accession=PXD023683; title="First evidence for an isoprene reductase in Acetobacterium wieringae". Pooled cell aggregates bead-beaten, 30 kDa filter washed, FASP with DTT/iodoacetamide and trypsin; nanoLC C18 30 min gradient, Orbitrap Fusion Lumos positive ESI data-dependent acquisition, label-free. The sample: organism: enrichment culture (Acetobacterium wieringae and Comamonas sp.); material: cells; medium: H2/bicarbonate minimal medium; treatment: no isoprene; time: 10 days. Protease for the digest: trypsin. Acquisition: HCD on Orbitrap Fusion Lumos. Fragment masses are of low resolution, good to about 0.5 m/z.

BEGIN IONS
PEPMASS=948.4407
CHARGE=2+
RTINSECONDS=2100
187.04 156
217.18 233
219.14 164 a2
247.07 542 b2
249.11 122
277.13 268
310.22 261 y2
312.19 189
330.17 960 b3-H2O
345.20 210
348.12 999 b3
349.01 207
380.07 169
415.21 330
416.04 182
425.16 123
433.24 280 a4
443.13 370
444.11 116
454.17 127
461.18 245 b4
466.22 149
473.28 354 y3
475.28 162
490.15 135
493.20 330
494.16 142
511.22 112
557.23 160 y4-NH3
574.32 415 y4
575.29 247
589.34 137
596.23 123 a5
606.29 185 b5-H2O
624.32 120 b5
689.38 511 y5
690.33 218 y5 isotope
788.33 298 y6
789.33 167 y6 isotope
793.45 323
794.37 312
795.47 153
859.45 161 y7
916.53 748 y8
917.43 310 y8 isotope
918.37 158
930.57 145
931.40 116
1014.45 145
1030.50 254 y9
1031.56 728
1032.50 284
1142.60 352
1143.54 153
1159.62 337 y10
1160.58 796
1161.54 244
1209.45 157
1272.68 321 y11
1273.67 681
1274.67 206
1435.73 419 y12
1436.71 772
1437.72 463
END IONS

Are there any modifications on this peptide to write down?
No modifications to list.

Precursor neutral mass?
Multiplying (m/z − 1.00728) by 2 gives a neutral mass of 1894.867 Da.

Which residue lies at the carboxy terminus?
Residue: lysine (K).

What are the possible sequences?
MDTIYLENGAVDTYYK (confident)